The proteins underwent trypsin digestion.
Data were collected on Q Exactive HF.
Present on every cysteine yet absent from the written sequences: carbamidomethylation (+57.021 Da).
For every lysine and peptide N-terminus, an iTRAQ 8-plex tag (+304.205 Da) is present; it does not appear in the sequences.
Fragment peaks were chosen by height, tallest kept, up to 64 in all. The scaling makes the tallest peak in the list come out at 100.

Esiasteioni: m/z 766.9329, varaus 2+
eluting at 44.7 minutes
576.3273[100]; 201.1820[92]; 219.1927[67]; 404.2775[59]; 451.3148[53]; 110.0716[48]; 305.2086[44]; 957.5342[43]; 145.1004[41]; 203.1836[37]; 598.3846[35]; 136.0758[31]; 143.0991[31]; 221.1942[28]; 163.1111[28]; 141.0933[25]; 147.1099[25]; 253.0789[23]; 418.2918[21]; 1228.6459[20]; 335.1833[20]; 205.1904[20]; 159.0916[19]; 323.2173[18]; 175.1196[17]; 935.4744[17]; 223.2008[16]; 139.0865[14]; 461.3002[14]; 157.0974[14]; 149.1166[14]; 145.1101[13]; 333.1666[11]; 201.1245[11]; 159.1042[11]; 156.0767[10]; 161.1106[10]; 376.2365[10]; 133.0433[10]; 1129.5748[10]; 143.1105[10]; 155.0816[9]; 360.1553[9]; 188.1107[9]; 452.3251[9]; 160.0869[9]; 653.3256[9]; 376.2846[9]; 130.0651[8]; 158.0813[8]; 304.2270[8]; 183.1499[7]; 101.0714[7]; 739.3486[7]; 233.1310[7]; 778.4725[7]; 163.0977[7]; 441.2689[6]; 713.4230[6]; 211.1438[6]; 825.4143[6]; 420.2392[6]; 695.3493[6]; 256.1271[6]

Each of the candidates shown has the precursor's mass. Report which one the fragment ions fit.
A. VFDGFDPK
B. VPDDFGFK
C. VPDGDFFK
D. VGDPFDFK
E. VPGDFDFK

Pick D, VGDPFDFK. b and y ions matched in the spectrum: 3 for A, 5 for B, 5 for C, 9 for D and 6 for E.

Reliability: very high, 99%
Peaks accounted for:
  360.1553 int DPF
  376.2846 a1
  404.2775 b1
  451.3148 y1
  461.3002 b2
  576.3273 b3
  598.3846 y2
  713.4230 y3
  935.4744 b6
  957.5342 y5
  1129.5748 y7